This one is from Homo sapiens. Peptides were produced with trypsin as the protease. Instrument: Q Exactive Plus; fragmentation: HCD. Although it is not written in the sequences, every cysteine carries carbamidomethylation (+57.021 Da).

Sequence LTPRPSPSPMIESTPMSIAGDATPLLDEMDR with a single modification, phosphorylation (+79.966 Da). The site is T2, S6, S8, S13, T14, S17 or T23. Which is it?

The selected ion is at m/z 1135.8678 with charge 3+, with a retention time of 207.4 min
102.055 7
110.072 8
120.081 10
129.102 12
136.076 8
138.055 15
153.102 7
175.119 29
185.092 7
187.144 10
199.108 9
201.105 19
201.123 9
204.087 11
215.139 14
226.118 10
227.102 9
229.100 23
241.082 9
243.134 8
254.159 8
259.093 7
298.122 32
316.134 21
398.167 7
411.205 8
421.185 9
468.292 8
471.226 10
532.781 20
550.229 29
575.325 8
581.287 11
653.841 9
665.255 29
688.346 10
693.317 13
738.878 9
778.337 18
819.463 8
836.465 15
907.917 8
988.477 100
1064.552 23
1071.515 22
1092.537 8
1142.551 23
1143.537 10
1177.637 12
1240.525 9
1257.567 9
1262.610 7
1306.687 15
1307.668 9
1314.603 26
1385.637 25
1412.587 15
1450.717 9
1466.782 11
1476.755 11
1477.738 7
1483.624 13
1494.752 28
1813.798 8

The peptide is LTPRPSPSPMIESTPMSIAGDAT[Phospho]PLLDEMDR; the site is T23. A fit to y10 at 1240.525 and y13 at 1483.624 is obtained with T23 and not with S17. Fits T23, not T14: y10 at 1240.525, y13 at 1483.624 and b14 at 1494.752. Looking at y10 at 1240.525, y13 at 1483.624 and b14 at 1494.752, the match is with T23, not with S13.

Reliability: 0.99
Interpreted peaks:
y8 988.477
internal SPM-H2O 298.122
y1 175.119
y5 665.255
y4 550.229
b14 1494.752
y13-H3PO4 1385.637
internal PM 229.100
y10-H3PO4 1142.551
b10 1064.552
y9-H3PO4 1071.515
internal SPM 316.134
b10^2 532.781
internal PM-CO 201.105
y6 778.337
y12 1412.587
b12 1306.687
b8 836.465
b2 215.139
y13 1483.624
y13-H3PO4^2 693.317
b11 1177.637
b14-H2O 1476.755
a2 187.144
internal PMIE 471.226
b14-H2O^2 738.878
internal SI 201.123
y3 421.185
internal TP 199.108
b12^2 653.841
y10 1240.525
y11-H3PO4 1257.567
internal IE 243.134
b4 468.292
internal PR 254.159
b14-NH3 1477.738
internal PS 185.092
imm E 102.055